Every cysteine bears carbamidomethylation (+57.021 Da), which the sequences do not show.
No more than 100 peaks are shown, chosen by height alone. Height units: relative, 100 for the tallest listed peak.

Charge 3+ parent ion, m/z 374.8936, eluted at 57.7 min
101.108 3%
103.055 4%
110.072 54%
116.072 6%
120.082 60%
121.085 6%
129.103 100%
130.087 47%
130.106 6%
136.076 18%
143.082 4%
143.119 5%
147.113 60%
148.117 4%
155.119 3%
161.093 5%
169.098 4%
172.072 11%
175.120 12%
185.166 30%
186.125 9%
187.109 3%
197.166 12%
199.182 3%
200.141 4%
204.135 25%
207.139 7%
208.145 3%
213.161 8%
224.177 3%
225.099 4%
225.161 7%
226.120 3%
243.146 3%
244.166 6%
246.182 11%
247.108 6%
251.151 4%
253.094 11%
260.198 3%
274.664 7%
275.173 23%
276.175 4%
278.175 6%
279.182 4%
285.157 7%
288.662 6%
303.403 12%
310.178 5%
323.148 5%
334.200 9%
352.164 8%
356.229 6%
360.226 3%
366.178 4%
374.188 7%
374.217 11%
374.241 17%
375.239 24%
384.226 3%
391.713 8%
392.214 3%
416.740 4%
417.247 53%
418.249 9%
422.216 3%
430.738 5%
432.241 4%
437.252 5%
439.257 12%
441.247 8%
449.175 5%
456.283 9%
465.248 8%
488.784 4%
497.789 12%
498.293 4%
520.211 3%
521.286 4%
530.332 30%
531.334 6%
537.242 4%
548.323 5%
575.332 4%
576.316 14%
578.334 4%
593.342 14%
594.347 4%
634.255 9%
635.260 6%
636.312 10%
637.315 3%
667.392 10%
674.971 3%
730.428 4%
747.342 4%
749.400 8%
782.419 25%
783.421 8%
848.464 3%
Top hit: KLVDHIGNVK [99%]
Molecular formula: C50H87N15O14 | Calculated monoisotopic mass: 1121.6557 Da | Precursor error: +2.9 ppm | Explained intensity: 59% | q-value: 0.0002 | Protein: MICOS complex subunit Mic60 (Mitofilin, P91928) | Position in protein: 327-336 | Taxon: Drosophila melanogaster | Neutral mass: 1121.659 Da | Residues whose order the peaks leave open: none
Peak labels: a1 101.108, imm. H 110.072, y1-H2O 129.103, y1-NH3 130.087, y1-H2O M+1 130.106, y1 147.113, y1 M+1 148.117, int GN 172.072, int LV-CO 185.166, int LV 213.161, b2-H2O 224.177, int DH-CO 225.099, b2-NH3 225.161, y2 246.182, int HI 251.151, int DH 253.094, int IGN 285.157, b5-NH3^2 288.662, y6^2 334.200, int VDH 352.164, y3 360.226, int DHI 366.178, int IGNV 384.226, y7^2 391.713, y7^2 M+1 392.214, y4 417.247, y4 M+1 418.249, int HIGN 422.216, b8-NH3^2 430.738, y8-H2O^2 432.241, y8^2 441.247, b4 456.283, int LVDH 465.248, b9^2 488.784, y9^2 497.789, y9^2 M+1 498.293, y5 530.332, y5 M+1 531.334, b5-H2O 575.332, b5-NH3 576.316, b5 593.342, b5 M+1 594.347, y6 667.392, y7 782.419, y7 M+1 783.421

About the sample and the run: The sample analysed here came from Drosophila melanogaster. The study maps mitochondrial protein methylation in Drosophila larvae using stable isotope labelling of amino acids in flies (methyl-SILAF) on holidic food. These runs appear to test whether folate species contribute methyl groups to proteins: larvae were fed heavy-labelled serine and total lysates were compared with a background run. Digested with trypsin. The fragments were produced by HCD.